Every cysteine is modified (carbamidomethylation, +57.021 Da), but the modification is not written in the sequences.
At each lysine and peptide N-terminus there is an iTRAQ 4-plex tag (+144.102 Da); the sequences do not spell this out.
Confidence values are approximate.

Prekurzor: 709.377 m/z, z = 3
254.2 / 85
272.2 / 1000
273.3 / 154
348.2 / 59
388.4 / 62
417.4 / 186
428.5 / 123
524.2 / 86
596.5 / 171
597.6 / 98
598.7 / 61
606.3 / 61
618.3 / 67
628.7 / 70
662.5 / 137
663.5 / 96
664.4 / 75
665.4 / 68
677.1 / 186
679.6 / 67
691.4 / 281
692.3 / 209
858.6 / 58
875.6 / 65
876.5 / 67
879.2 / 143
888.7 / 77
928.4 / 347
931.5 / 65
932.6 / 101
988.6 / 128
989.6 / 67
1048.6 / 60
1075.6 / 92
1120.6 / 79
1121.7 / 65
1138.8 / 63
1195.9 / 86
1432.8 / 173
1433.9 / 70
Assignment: KPNIFYSGPAS(+79.97)PARPR
Estimated probability: 0.98
Elemental formula: C88[13C]6H149N26[15N]2O26P
Theoretical neutral mass: 2125.1077 Da
Matched intensity: 60%
Backbone bonds with an ion: 9 of 15
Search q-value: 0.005
Organism: Homo sapiens
Order taken from the database: P2-N3, I4-F5, P9-S11, P12-A13, P15-R16
Identified fragments: 254.2 = y2-H2O, 272.2 = y2, 417.4 = b1, 428.5 = y3, 596.5 = y5, 628.7 = b3, 677.1 = parent-H3PO4^3, 879.2 = b14-H3PO4^2, 888.7 = b5, 928.4 = b14^2, 931.5 = y8, 988.6 = y9, 989.6 = y9 13C, 1075.6 = y10, 1138.8 = b7, 1195.9 = b8, 1432.8 = b11-H3PO4, 1433.9 = b11-H3PO4 13C

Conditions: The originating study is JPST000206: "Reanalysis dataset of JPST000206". Sample species: Homo sapiens. Sample conditions: strain: HCT116; material: cells; extract: IMAC phosphopeptide enrichment; itraq mix: metastatic clone (116, 117) and non-metastatic parent clone (114, 115). Digestion: trypsin. Instrument of acquisition: LTQ Orbitrap Velos. Fragments were measured at unit resolution, so match them within 0.5 m/z.